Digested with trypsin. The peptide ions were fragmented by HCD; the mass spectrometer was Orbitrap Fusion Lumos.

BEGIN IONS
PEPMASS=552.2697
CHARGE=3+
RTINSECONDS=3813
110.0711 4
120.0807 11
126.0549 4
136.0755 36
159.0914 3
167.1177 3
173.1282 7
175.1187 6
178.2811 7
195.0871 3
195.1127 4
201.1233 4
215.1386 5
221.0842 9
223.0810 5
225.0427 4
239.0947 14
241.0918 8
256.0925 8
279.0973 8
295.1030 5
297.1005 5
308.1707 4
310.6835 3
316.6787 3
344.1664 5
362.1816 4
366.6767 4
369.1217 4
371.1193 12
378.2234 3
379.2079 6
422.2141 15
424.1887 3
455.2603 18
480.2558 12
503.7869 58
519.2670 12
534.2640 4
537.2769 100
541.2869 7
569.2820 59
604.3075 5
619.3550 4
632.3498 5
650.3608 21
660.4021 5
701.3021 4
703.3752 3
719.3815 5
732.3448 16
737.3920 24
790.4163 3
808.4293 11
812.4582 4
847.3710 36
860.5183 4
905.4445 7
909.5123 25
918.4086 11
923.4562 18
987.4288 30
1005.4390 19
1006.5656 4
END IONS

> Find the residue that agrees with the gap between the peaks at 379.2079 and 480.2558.
Here the gap is 101.0479, a match for threonine (T) with its residue mass of 101.0477.

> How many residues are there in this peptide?
Its length is 15 residues.

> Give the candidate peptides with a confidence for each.
1. HGINFYDASLGTFGR [0.99]

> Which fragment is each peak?
imm(H) at 110.0711, imm(F) at 120.0807, imm(Y) at 136.0755, SL-CO internal at 173.1282, y1 at 175.1187, b2 at 195.0871, SL internal at 201.1233, YD internal at 279.0973, b3 at 308.1707, y6-H2O(2+) at 316.6787, y3-NH3 at 362.1816, b6(2+) at 366.6767, y3 at 379.2079, b4 at 422.2141, b7(2+) at 424.1887, y4 at 480.2558, y5-H2O at 519.2670, y5 at 537.2769, a5 at 541.2869, b5 at 569.2820, y6-H2O at 632.3498, y6 at 650.3608, y7-H2O at 719.3815, b6 at 732.3448, y7 at 737.3920, y8-H2O at 790.4163, y8 at 808.4293, b7 at 847.3710, y9-H2O at 905.4445, b8 at 918.4086, y9 at 923.4562, b9-H2O at 987.4288, b9 at 1005.4390

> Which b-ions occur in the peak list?
b2, b3, b4, b5, b6, b7, b8 and b9.

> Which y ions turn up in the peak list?
y1, y3, y4, y5, y6, y7, y8 and y9.

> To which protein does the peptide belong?
Nucleolar pre-ribosomal-associated protein 1 (URB1, O60287), residues 320 to 334.

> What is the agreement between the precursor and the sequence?
Taking 552.2706 as the calculated m/z, the error equals -1.6 ppm.